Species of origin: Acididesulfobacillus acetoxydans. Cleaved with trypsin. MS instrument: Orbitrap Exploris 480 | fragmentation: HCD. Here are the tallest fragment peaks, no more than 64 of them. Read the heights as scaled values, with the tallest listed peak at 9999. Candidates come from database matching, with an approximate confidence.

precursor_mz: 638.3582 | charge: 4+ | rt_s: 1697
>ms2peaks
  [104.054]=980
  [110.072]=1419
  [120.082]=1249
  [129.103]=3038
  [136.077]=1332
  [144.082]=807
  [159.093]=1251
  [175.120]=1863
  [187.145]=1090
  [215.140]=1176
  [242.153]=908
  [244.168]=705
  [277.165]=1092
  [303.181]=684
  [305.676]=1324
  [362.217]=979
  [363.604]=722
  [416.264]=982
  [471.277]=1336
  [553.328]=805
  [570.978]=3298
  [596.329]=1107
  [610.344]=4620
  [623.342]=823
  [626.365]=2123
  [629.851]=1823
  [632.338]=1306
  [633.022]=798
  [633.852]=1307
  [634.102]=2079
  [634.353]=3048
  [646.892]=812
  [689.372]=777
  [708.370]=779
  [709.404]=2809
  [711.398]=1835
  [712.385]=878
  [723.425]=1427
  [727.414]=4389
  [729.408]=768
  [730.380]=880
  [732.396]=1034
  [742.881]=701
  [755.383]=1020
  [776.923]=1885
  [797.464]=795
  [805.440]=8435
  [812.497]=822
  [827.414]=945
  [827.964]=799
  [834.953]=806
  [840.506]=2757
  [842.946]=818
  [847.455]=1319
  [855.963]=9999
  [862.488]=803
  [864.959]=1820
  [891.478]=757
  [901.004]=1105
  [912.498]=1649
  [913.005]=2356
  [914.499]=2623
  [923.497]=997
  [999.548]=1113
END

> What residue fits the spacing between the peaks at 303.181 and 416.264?
They sit 113.083 apart, and that matches leucine or isoleucine (L/I) (residue mass 113.084).

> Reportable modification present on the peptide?
Modifications to report: none.

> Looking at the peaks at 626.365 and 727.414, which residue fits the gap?
Gap: 101.049 | Match: threonine (T) | Residue mass: 101.048

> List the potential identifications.
VARDLATLTGMENRVTVLGHLQR, firm, 99%

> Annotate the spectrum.
y1 +R = 175.12, y2 +Q = 303.18, y3 +L = 416.26, y4 +H = 553.33, y4++ = 277.17, y5 +G = 610.34, y5++ = 305.68, y6 +L = 723.43, y6++ = 362.22, y11++ = 646.89, y12++ +E = 711.40, y13++ +M = 776.92, y14++ +G = 805.44, y15++ +T = 855.96, y15+++ = 570.98, y16++ +L = 912.50, b6 = 626.37, b7 +T = 727.41, b8 +L = 840.51, b9++ +T = 471.28, b16++ = 864.96, b17++ +V = 914.50, b19++ +LG = 999.55, b20+++ +H = 712.39, y15-NH3++ = 847.46, b7-H2O = 709.40, a8 = 812.50, p-H2O++++ = 633.85, p-NH3++++ = 634.10, internal TL-CO = 187.15, internal TL = 215.14, internal LQ = 242.15, M immonium = 104.05, H immonium = 110.07, p-NH3++++ isotope = 634.35, y16++ isotope = 913.01

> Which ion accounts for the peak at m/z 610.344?
The ion at m/z 610.344 is y5, corresponding to the last 5 residues (GHLQR), charge 1+.

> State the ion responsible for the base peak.
At m/z 855.963 the ion is y15++, which denotes the last 15 residues (TGMENRVTVLGHLQR), charge 2+.

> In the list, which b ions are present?
b6, b7, b8, b9, b16, b17, b19 and b20.